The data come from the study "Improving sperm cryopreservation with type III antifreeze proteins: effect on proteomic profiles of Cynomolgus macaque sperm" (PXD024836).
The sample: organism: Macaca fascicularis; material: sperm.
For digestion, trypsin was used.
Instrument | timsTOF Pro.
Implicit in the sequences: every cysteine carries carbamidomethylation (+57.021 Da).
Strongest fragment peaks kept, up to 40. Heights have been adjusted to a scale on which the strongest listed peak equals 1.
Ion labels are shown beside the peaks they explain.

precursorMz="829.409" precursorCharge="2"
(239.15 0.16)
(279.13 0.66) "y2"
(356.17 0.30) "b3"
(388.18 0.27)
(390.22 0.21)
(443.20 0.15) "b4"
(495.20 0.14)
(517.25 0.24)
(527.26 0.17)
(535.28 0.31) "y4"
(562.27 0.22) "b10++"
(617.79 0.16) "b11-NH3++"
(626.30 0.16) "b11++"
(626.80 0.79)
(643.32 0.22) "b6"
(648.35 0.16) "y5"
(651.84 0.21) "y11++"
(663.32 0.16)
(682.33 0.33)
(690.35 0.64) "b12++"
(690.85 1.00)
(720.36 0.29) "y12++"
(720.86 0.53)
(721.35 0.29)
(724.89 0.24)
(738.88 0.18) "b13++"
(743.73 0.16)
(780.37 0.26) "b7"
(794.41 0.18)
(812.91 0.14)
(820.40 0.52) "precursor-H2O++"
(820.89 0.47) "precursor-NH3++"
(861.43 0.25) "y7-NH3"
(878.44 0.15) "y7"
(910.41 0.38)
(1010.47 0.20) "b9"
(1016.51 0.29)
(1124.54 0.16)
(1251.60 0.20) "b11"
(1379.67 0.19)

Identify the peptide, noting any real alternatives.
AFHSSLHETIQKPY
Estimated probability: 99%

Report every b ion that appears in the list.
b3, b4, b6, b7, b9, b10, b11, b12 and b13.